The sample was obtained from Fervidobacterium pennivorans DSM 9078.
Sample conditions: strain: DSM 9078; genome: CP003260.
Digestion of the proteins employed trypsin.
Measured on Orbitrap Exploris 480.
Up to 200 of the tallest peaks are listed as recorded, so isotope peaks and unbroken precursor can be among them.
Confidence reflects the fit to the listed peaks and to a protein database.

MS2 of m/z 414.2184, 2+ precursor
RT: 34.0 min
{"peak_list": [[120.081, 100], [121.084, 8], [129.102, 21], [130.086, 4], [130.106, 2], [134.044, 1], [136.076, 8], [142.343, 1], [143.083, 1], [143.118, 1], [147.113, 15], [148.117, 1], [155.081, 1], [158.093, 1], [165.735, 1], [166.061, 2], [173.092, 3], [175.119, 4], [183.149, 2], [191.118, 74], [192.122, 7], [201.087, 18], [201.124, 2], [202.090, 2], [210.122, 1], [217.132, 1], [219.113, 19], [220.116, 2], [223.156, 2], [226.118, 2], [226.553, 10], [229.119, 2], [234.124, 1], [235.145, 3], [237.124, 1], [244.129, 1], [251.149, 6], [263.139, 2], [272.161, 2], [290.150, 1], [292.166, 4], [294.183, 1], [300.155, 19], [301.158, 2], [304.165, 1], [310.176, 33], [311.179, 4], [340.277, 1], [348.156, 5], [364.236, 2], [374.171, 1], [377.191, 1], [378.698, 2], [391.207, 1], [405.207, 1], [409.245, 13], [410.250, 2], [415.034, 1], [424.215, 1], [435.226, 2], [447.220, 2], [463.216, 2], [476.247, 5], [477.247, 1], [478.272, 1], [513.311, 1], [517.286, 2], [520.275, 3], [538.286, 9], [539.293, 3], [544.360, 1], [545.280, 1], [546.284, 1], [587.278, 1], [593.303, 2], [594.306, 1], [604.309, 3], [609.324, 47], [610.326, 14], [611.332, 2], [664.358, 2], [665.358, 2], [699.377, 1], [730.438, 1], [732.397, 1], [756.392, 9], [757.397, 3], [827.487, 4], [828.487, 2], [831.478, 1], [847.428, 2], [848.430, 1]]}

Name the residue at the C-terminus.
Lysine, symbol K.

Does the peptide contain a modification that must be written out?
None to report.

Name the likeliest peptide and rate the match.
AFAEVYK
Estimated confidence: 0.99

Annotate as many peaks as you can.
147.113 y1 | 310.176 y2 | 409.245 y3 | 538.286 y4 | 609.324 y5 | 756.392 y6 | 378.698 y6^2 | 219.113 b2 | 290.150 b3 | 129.102 y1-18 | 130.086 y1-17 | 292.166 y2-18 | 520.275 y4-18 | 191.118 a2 | 173.092 int AE-28 | 201.087 int AE | 201.124 int EV-28 | 229.119 int EV | 235.145 int VY-28 | 263.139 int VY | 300.155 int AEV | 348.156 int FAE | 447.220 int FAEV | 463.216 int AEVY | 120.081 imm. F | 136.076 imm. Y | 121.084 imm. F 13C | 130.106 y1-18 13C | 148.117 y1 13C | 192.122 a2 13C | 202.090 int AE 13C | 220.116 b2 13C | 301.158 int AEV 13C | 311.179 y2 13C | 410.250 y3 13C | 539.293 y4 13C | 610.326 y5 13C | 611.332 y5 13C2 | 757.397 y6 13C

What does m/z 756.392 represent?
mz=756.392; ion=y6; description=the last 6 residues (FAEVYK), charge 1+

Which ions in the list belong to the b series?
b2 and b3.

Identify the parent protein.
Glutamate dehydrogenase (Ferpe_1357, H9UD41), residues 388 to 394.

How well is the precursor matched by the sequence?
The mass error is -0.3 ppm, as the calculated m/z is 414.2185.